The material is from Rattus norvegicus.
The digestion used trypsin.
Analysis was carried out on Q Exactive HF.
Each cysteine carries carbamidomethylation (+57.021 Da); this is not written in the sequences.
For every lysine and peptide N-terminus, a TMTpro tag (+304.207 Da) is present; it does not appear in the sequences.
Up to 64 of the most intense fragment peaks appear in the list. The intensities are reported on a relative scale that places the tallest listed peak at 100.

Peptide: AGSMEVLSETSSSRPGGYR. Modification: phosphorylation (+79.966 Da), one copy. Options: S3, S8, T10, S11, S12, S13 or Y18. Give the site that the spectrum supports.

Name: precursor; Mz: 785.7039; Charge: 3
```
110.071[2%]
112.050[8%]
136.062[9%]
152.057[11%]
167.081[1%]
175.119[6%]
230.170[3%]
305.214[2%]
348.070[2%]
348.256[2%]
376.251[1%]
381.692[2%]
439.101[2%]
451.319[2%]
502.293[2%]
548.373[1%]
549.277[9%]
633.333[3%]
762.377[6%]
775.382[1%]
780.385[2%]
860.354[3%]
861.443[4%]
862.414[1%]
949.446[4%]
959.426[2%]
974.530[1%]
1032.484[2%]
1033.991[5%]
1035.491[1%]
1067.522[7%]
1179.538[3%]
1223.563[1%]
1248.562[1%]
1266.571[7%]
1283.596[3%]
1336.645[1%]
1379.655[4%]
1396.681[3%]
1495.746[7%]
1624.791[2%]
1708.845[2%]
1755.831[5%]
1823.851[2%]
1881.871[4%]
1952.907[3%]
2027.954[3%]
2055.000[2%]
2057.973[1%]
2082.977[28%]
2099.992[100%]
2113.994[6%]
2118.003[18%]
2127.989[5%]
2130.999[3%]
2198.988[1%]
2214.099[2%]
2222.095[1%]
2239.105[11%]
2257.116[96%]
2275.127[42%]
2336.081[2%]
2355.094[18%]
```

Modification site S3, peptide AGS[Phospho]MEVLSETSSSRPGGYR. b5 at 860.354, y14 at 1495.746 and y16 at 1755.831 can be explained by S3 but not by S8. Judged by y10 at 1067.522, y14 at 1495.746 and y16 at 1755.831, the fit is to S3 and not to T10. Supporting ion data: y10 at 1067.522, y14 at 1495.746 and y16 at 1755.831. Fit: S3, not S11.

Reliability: very high, 99%
Fragment annotation:
  175.12 y1
  549.28 y5
  1067.52 y10
  1283.60 y12
  1396.68 y13
  1495.75 y14
  1624.79 y15
  1755.83 y16
  376.25 b1
  860.35 b5
  959.43 b6
  775.38 y7-NH3
  862.41 y8-NH3
  949.45 y9-NH3
  1179.54 y11-NH3
  1266.57 y12-NH3
  1379.66 y13-NH3
  1881.87 y18-H3PO4
  502.29 b3-H3PO4
  633.33 b4-H3PO4
  762.38 b5-H3PO4
  861.44 b6-H3PO4
  974.53 b7-H3PO4
  1708.85 b14-H3PO4
  348.26 a1
  2355.09 prec
  305.21 whole tag